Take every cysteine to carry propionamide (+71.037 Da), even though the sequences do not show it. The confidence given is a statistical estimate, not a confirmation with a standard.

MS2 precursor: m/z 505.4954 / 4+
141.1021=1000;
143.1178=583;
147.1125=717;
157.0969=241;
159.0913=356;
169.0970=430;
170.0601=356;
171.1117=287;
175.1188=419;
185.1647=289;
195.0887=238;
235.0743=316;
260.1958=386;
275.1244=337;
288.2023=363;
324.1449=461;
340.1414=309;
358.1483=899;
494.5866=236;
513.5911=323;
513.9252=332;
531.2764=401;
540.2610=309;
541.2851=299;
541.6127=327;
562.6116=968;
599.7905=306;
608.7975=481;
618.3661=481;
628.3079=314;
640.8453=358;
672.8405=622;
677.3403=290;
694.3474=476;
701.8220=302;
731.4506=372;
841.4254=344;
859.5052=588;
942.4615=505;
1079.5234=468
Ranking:
1) M[+15.9949]SVFGHSM[+15.9949]GGHGALICALK (prob. 99%)
Modified residues: oxidation on M1 and oxidation on M8
Elemental formula: C86H139N25O25S3
Calculated monoisotopic mass: 2017.9536 Da
Precursor mass error: -0.6 ppm
Explained intensity: 33%
Backbone bonds with an ion: 10 of 18
Organism: Bos taurus
Neutral mass: 2017.952 Da
Order not shown by the fragments: M1-S2, S7-H11, G12-A13, I15-A17
Fragment annotation:
mz,ion
147.1125,y1
235.0743,b2
260.1958,y2
494.5866,y14(3+)
513.5911,y15(3+)
513.9252,y15(3+) M+1
562.6116,y16(3+)
618.3661,y5
640.8453,y13-64(2+)
672.8405,y13(2+)
731.4506,y6
859.5052,y8

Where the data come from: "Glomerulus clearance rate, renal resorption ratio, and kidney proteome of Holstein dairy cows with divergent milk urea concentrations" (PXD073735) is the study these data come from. Taxon: Bos taurus. Conditions of this sample: strain: German Holstein; material: kidney cortex and medulla; medium: total mixed ration, 15% crude protein. The protease used was trypsin. Acquired on Q Exactive HF.